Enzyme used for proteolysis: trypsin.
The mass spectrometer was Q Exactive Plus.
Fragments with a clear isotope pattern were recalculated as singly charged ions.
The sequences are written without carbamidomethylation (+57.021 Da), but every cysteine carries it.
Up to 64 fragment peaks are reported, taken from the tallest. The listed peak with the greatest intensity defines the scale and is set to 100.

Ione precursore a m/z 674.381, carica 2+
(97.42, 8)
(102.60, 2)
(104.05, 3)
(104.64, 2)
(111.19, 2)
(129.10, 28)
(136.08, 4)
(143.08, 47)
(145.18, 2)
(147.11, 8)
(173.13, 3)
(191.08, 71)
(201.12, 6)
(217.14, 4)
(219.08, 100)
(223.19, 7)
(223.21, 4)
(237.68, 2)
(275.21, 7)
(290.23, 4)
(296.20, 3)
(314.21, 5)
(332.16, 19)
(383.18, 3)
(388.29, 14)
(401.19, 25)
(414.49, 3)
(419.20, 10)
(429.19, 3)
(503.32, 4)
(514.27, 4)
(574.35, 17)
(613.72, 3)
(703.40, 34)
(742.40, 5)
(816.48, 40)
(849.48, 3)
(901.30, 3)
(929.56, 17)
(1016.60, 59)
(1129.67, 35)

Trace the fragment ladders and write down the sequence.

Precursor m/z 674.381, charge 2+, neutral mass 1346.747 Da.

y series, read from the C-terminus, beginning at water plus a proton (19.018):
y1 147.11: +128.09 = K
y2 275.21: +128.10 = K
y3 388.29: +113.08 = L/I
y4 503.32: +115.03 = D
y5 574.35: +71.03 = A
y6 703.40: +129.05 = E
y7 816.48: +113.08 = L/I
y8 929.56: +113.08 = L/I
y9 1016.60: +87.04 = S
y10 1129.67: +113.07 = L/I
Between the last y ion and the whole peptide (MH+): 218.08 = a gap that fits A + M(+15.99), or M + S (order open)

b ions read from the N-terminal end; the starting point is a proton (1.007):
b2 219.08: +218.07 = a gap that fits A + M(+15.99), or M + S (order open)
b3 332.16: +113.08 = L/I
b4 419.20: +87.04 = S

Reading, N- to C-terminus: [218.07]LSLLEADLKK (unresolved stretches are given as masses). L = Leu or Ile.

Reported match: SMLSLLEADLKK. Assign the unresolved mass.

218.07: SM, 218.073 by calculation
The peptide's calculated mass is 1346.748 Da.

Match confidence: firm
Peak annotations: 147.11 -> y1, 275.21 -> y2, 388.29 -> y3, 503.32 -> y4, 574.35 -> y5, 703.40 -> y6, 816.48 -> y7, 929.56 -> y8, 1016.60 -> y9, 1129.67 -> y10, 219.08 -> b2, 332.16 -> b3, 419.20 -> b4, 129.10 -> y1-H2O, 401.19 -> b4-H2O, 514.27 -> b5-H2O, 191.08 -> a2, 173.13 -> internal LS-CO, 201.12 -> internal LS, 296.20 -> internal LSL-H2O, 314.21 -> internal LSL, 429.19 -> internal LEAD, 104.05 -> Imm-M